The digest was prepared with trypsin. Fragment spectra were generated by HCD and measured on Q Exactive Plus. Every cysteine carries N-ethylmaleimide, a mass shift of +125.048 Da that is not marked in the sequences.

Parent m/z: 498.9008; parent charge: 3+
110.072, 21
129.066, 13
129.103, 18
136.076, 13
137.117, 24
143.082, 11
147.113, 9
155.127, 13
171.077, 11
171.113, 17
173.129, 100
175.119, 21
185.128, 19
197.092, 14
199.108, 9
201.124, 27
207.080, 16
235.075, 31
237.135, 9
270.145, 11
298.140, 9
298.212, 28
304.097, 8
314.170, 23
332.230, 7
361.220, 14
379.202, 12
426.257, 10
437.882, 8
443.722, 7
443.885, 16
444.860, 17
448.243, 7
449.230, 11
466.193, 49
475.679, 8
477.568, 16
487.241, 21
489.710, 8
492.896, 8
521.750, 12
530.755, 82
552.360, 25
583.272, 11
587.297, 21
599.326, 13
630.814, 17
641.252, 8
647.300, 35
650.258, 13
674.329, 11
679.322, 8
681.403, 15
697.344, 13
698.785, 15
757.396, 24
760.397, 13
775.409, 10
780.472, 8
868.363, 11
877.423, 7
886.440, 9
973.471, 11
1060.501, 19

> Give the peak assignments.
Imm-H at 110.07, b2-CH4SO+ at 171.08, y1+ at 175.12, a2+ at 207.08, b2+ at 235.08, b3-H2O+ at 304.10, y3+ at 361.22, y7++ at 379.20, y8++ at 443.72, precursor-CH4SO+++ at 477.57, y9++ at 487.24, precursor-H2O+++ at 492.90, y10-H2O++ at 521.75, y10++ at 530.76, y11++ at 587.30, y5+ at 599.33, y12++ at 630.81, y13++ at 674.33, y7+ at 757.40, y8+ at 886.44, y9+ at 973.47, y10+ at 1060.50

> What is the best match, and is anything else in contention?
M[Oxidation]SSISSEGTTHSVR, probability 99%